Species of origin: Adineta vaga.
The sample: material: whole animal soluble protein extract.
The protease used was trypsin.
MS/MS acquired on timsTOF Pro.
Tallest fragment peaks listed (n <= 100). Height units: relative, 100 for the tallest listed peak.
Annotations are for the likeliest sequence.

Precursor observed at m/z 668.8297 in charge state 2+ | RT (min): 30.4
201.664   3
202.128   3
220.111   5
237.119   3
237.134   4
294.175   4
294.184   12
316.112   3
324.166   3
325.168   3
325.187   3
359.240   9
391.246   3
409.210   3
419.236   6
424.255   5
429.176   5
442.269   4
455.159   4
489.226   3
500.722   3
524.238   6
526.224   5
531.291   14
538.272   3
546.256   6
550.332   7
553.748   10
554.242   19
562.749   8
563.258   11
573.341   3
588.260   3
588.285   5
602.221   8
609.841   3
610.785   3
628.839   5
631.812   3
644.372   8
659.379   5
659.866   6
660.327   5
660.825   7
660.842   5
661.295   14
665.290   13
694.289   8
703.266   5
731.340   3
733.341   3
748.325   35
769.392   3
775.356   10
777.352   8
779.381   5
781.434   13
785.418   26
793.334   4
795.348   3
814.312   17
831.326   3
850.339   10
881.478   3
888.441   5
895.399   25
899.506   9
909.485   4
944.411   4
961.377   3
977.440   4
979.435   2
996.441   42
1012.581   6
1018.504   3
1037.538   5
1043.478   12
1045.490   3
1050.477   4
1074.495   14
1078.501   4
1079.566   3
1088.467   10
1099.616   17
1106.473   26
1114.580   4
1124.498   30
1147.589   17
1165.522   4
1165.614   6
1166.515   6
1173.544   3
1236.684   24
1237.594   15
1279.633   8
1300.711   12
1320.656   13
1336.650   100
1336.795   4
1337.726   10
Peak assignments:
294.184: y2 +FK
409.210: y3 +D
524.238: y4 +D
661.295: y5 +H
748.325: y6 +S
895.399: y7 +F
996.441: y8 +T
1124.498: y9 +Q
562.749: y9^2
1237.594: y10 +I
442.269: b4
1043.478: b9
979.435: y8-NH3
1106.473: y9-H2O
553.748: y9-H2O^2
554.242: y9-NH3^2
610.785: y10-NH3^2
424.255: b4-H2O
1173.544: b10-NH3
660.327: prec-NH3^2
1336.650: prec
660.825: prec-NH3^2 iso1
Proposed peptide: VIQTFSHDDFK
Match confidence: almost certain
Modified residues: none; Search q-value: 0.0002; Observed mass: 1335.645 Da